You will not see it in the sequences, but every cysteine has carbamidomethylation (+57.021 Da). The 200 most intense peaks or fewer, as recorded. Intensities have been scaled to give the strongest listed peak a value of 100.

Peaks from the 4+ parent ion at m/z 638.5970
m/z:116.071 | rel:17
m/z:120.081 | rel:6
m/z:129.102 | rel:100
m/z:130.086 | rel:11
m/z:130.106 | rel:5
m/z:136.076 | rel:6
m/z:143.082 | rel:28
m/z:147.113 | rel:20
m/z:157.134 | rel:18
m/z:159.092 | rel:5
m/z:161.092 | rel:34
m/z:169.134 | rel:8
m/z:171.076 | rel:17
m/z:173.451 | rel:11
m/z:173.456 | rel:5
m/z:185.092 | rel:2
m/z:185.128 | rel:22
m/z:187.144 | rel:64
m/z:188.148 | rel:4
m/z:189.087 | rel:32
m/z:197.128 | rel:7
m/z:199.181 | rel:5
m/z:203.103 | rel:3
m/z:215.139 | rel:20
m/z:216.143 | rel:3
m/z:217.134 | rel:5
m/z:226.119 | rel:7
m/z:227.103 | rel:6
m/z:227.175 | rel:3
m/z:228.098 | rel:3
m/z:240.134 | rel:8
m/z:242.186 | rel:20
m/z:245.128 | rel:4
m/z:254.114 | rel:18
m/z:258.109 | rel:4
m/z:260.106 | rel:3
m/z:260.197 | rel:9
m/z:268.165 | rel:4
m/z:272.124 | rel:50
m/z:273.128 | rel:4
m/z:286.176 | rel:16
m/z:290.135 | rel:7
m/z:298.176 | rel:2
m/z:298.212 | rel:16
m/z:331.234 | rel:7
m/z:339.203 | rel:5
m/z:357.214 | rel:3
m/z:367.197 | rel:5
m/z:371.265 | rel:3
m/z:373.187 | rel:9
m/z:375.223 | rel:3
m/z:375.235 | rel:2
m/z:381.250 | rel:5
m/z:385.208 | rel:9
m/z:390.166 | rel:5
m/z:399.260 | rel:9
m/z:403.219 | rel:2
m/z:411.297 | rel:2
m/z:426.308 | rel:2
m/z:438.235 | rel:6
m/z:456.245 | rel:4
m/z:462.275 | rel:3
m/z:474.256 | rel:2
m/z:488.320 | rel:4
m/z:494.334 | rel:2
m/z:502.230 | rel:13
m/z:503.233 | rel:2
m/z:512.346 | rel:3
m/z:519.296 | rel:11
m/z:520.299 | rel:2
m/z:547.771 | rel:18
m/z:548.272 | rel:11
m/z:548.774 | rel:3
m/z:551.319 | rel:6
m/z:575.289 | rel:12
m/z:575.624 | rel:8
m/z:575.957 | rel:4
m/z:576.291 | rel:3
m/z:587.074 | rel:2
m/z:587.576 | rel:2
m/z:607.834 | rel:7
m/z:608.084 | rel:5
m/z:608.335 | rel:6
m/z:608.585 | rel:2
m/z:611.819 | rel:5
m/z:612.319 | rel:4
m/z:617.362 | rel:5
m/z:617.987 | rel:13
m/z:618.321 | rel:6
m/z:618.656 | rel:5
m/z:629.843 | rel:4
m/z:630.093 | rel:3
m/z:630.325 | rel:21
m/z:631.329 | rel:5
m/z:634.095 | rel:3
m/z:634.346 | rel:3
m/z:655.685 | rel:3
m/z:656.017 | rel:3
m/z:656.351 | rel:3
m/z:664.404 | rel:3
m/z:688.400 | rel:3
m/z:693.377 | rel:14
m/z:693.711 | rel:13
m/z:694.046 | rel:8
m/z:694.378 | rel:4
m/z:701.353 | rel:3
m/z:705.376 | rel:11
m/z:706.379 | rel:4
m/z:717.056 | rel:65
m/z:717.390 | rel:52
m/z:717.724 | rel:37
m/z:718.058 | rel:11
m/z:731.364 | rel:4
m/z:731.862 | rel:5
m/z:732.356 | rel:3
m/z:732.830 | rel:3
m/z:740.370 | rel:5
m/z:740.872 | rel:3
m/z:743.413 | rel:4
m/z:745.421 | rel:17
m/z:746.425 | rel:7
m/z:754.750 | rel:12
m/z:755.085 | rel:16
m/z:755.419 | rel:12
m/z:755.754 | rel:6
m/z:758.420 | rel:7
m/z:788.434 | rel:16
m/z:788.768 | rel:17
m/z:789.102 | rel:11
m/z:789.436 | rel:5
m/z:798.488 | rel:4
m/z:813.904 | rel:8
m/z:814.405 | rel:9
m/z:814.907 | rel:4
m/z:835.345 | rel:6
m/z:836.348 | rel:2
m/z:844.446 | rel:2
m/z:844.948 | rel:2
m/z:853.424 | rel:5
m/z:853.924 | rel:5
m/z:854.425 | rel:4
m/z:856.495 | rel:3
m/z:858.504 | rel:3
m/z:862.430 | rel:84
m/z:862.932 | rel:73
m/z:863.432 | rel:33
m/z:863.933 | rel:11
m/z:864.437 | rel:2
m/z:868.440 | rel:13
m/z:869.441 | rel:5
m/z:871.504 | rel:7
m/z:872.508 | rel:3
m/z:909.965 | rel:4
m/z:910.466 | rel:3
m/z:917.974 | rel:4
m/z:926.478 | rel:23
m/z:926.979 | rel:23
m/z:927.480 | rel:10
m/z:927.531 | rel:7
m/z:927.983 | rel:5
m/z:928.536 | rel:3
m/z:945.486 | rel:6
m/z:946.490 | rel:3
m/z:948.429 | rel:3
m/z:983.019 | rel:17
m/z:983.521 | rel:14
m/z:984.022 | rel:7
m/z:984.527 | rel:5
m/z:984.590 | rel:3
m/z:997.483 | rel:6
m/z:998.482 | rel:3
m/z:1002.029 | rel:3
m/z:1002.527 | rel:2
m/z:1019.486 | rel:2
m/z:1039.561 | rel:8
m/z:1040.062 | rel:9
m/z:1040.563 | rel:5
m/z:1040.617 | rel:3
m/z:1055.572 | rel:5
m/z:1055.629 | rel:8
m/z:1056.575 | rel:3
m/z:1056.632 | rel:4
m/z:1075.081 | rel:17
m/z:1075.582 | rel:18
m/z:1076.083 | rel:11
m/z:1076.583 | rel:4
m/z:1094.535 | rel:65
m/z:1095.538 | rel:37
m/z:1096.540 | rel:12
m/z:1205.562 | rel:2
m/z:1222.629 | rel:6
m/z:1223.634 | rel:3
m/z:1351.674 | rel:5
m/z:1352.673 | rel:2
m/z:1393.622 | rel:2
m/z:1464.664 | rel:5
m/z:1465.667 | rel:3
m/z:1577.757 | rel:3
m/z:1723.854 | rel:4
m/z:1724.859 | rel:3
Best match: STTIALLKPFQEKPEYWGMAIK [almost certain, 99%]
Modified residues: none
Formula: C120H187N27O32S
Precursor mass error: +1.3 ppm
Share of listed intensity explained: 82%
Backbone bonds with an ion: 20 of 21
Species: Sulfurospirillum multivorans
Stretches of unproven order: S1-T2
Annotation:
y1: 147.113
y2: 260.197
y3: 331.234
y4: 462.275
y5: 519.296
y6: 705.376
y7: 868.440
y8: 997.483
y9: 1094.535
y9++: 547.771
y10: 1222.629
y10++: 611.819
y11: 1351.674
y12++: 740.370
y13++: 813.904
y14: 1723.854
y14++: 862.430
y14+++: 575.289
y15++: 926.478
y15+++: 617.987
y16++: 983.019
y16+++: 655.685
y17++: 1039.561
y17+++: 693.377
y18++: 1075.081
y18+++: 717.056
y19+++: 754.750
y20+++: 788.434
b2: 189.087
b3: 290.135
b4: 403.219
b5: 474.256
y1-H2O: 129.102
y1-NH3: 130.086
y12-H2O++: 731.364
y12-NH3++: 731.862
y14-H2O++: 853.424
b2-H2O: 171.076
b3-H2O: 272.124
b4-H2O: 385.208
b5-H2O: 456.245
a2: 161.092
a4: 375.223
prec-H2O++++: 634.095
prec-NH3++++: 634.346
int IA-CO: 157.134
int TT-H2O: 185.092
int IA: 185.128
int TI-CO: 187.144
int TI-H2O: 197.128
int LL-CO: 199.181
int TT: 203.103
int TI: 215.139
int PF-CO: 217.134
int PE: 227.103
int LL: 227.175
int PF: 245.128
int QE: 258.109
int GMA: 260.106
int TIA-H2O: 268.165
int TIA: 286.176
int IAL: 298.212
int PFQ: 373.187
int PEY: 390.166
int TIAL: 399.260
int IALL: 411.297
int ALLK: 426.308
int PFQE: 502.230
int PFQEK: 630.325
imm F: 120.081
imm Y: 136.076
imm W: 159.092
y1-H2O M+1: 130.106
int TI-CO M+1: 188.148
int TI M+1: 216.143
b3-H2O M+1: 273.128
int PFQE M+1: 503.233
y5 M+1: 520.299
y9++ M+1: 548.272
y9++ M+2: 548.774
y14+++ M+1: 575.624
y14+++ M+2: 575.957
y14+++ M+3: 576.291
y10++ M+1: 612.319
y15+++ M+1: 618.321
y15+++ M+2: 618.656
int PFQEK M+1: 631.329
y16+++ M+1: 656.017
y16+++ M+2: 656.351
y17+++ M+1: 693.711
y17+++ M+2: 694.046
y17+++ M+3: 694.378
y6 M+1: 706.379
y18+++ M+1: 717.390
y18+++ M+2: 717.724
y18+++ M+3: 718.058
y12-NH3++ M+1: 732.356
y12++ M+1: 740.872
y19+++ M+1: 755.085
y19+++ M+2: 755.419
y19+++ M+3: 755.754
y20+++ M+1: 788.768
y20+++ M+2: 789.102
y20+++ M+3: 789.436
y13++ M+1: 814.405
y13++ M+2: 814.907
y14-H2O++ M+1: 853.924
y14-H2O++ M+2: 854.425
y14++ M+1: 862.932
y14++ M+2: 863.432
y14++ M+3: 863.933
y7 M+1: 869.441
y15++ M+1: 926.979
y15++ M+2: 927.480
y15++ M+3: 927.983
y16++ M+1: 983.521
y16++ M+2: 984.022
y16++ M+3: 984.527
y8 M+1: 998.482
y17++ M+1: 1040.062
y17++ M+2: 1040.563
y18++ M+1: 1075.582
y18++ M+2: 1076.083
y18++ M+3: 1076.583
y9 M+1: 1095.538
y9 M+2: 1096.540
y10 M+1: 1223.634
y11 M+1: 1352.673
y14 M+1: 1724.859
Looks chimeric with: IKLNLTGDEAIGAEIVTR/3 at m/z 638.36, with b2 242.186, y3 375.235, y4 488.320, y5 617.362, y6 688.400, y7 745.421, y8 858.504, b10 1055.572

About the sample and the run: Species listed for the study: Sulfurospirillum multivorans and Sulfurospirillum cavolei NBRC 109482. The sample: material: cells; extract: crude extract, short SDS gel cleanup. Cleavage enzyme: trypsin. Recorded with HCD fragmentation (instrument: Orbitrap Fusion).